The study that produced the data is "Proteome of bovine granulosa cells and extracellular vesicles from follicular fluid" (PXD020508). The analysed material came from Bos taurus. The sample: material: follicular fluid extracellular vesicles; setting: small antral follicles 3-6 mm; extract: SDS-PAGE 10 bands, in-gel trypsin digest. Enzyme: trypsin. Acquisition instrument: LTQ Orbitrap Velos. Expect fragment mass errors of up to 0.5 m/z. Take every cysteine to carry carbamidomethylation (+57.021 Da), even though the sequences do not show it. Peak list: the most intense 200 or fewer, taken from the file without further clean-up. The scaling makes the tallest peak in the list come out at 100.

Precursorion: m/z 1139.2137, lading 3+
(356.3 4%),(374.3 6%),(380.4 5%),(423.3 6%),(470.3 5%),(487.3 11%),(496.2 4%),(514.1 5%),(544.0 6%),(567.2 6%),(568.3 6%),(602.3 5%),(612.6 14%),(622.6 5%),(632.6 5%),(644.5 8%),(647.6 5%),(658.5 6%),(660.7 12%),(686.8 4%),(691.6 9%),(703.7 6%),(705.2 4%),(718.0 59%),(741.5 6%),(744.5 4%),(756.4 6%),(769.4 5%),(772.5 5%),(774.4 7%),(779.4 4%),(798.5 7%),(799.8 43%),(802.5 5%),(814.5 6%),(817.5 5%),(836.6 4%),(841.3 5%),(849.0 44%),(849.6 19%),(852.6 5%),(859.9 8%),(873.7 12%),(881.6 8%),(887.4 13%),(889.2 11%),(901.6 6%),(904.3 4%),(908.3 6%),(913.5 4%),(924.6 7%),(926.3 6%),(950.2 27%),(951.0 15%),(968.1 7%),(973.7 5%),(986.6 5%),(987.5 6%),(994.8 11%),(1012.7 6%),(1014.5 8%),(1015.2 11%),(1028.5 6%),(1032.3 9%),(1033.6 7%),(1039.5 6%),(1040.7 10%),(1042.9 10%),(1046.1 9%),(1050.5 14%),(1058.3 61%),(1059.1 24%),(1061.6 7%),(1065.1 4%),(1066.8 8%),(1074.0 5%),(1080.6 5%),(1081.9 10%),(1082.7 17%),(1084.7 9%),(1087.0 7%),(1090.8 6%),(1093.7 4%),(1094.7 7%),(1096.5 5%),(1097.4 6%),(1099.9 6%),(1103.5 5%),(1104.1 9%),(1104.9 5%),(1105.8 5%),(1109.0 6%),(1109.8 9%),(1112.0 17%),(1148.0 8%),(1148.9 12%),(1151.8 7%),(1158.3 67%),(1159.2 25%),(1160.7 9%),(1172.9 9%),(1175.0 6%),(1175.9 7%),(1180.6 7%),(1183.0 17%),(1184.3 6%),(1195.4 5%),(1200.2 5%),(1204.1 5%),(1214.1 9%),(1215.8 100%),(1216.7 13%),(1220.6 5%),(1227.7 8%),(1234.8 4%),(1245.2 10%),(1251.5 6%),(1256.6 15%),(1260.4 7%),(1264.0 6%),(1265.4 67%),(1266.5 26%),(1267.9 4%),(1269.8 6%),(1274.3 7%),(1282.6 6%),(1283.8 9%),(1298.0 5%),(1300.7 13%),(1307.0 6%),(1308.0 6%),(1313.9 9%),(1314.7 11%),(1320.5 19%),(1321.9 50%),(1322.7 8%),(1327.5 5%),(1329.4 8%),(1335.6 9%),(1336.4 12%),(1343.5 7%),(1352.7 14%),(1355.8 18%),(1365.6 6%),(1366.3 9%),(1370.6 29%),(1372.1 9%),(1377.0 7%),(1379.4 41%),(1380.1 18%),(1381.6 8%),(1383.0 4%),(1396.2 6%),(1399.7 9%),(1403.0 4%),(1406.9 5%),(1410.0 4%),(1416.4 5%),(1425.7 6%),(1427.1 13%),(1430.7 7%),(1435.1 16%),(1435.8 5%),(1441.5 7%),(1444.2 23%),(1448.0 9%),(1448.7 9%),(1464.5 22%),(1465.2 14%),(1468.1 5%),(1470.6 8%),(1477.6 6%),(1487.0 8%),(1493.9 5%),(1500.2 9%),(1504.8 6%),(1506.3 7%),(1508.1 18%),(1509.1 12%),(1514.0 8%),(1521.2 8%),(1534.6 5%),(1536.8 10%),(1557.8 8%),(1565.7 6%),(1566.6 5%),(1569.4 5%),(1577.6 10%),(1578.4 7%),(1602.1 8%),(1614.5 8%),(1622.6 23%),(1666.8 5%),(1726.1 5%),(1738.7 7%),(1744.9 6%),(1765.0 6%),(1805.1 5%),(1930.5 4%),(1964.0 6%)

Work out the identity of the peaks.
y8++ at 487.3 | y10++ +HL at 612.6 | y12++ +PN at 718.0 | y13++ +Y at 799.8 | y14++ +V at 849.0 | y16++ +SD at 950.2 | y17++ +E at 1014.5 | y18++ +S at 1058.3 | y20++ +SL at 1158.3 | y21++ +D at 1215.8 | y22++ +V at 1265.4 | y23++ +L at 1321.9 | y23+++ at 881.6 | y24++ +D at 1379.4 | y25++ +E at 1444.2 | y26++ +E at 1508.1 | y28++ +LD at 1622.6 | b7 at 774.4 | b8 +L at 887.4 | b24++ at 1335.6

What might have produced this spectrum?
ATLDEEDLVDSLSESDVYPNHLQVNFRGPR
Probability correct: 99%

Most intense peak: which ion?
That's y21++ at m/z 1215.8, in other words the last 21 residues (DSLSESDVYPNHLQVNFRGPR), charge 2+.